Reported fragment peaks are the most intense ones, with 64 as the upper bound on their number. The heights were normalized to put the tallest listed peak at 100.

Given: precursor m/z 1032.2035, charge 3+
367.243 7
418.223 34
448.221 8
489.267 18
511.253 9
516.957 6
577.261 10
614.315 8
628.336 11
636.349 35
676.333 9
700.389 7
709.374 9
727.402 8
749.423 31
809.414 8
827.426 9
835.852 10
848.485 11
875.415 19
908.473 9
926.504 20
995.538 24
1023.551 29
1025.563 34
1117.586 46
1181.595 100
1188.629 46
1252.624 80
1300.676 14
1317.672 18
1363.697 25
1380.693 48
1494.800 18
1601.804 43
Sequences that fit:
1) VVSVGDGIAQVYGLNEIQAGEM[Oxidation]VLFAN[Deamidated]GVK (confidence 85%)
2) none of these (confidence 15%)
Modified residues: oxidation on M22 and deamidation on N27 | Formula: C137H220N34O45S | Calculated mass: 3093.5693 Da | Share of listed intensity explained: 70% | Backbone bonds with an ion: 14 of 29 | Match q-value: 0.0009 | Precursor neutral mass: 3093.589 Da | Residues the ladder does not order: V1-G7, A9-Q10, G13-E16, G20-E21, L24-F25, N27-K30
Matched peaks: 418.22 y4, 448.22 int(QVYG), 489.27 y5, 614.32 b7, 709.37 b8-H2O, 727.40 b8, 749.42 y7, 848.49 y8, 908.47 b10-H2O, 926.50 b10, 995.54 y9, 1025.56 b11, 1117.59 y11-CH4SO, 1181.60 y11, 1188.63 b12, 1252.62 y12, 1380.69 y13, 1601.80 b16

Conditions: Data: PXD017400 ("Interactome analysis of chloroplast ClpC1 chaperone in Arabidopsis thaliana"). Origin (species): Arabidopsis thaliana. In vivo substrate trapping of the chloroplast chaperone CLPC1 in Arabidopsis thaliana. Rosette leaf extracts from plants expressing STREPII-tagged CLPC1 wild type or a Walker B trap mutant were affinity purified and analysed by gel-slice LC-MS/MS to find enriched interactors. Strep-Tactin XT affinity purification, SDS-PAGE, 6 gel slices per lane, in-gel trypsin digestion, nanoLC C18 100 min gradient, Q Exactive data-dependent MS/MS. Sample conditions: material: rosette leaf, StrepTactin affinity eluate. Peptides were produced with trypsin as the protease. Instrument | Q Exactive.